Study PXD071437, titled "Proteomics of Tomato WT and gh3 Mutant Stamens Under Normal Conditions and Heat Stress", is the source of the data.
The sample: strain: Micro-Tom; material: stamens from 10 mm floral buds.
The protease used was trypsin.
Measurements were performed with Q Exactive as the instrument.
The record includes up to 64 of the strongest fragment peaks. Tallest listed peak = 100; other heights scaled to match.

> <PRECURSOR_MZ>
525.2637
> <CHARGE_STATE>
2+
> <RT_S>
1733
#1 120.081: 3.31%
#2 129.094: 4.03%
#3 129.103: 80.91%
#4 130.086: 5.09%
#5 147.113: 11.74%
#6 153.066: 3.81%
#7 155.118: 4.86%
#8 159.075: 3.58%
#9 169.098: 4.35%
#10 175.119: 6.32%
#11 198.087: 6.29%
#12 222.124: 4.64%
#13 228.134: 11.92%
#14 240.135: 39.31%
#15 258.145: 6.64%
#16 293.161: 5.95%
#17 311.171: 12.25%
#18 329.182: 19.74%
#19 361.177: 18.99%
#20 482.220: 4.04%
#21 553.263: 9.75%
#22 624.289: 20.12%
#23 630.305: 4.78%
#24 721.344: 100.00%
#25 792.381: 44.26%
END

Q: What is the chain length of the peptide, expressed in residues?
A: Residues: 9.

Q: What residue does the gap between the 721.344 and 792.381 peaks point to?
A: The peaks are 71.037 apart, matching alanine (A) with residue mass 71.037.

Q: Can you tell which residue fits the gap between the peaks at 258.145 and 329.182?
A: The spacing comes out at 71.037. That corresponds to alanine (A), residue mass 71.037.

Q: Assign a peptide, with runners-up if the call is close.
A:
* EKAPAAFC(cam)R, probability 0.99

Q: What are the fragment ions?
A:
120.081  immonium F
169.098  AP internal
175.119  y(1)
240.135  b(2)-18
258.145  b(2)
311.171  b(3)-18
329.182  b(3)
361.177  y(6)^2
482.220  y(3)
624.289  y(5)
721.344  y(6)
792.381  y(7)

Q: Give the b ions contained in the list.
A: b2 and b3.

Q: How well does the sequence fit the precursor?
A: With a calculated m/z of 525.2635, the error comes to +0.4 ppm.

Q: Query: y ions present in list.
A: y1, y3, y5, y6 and y7.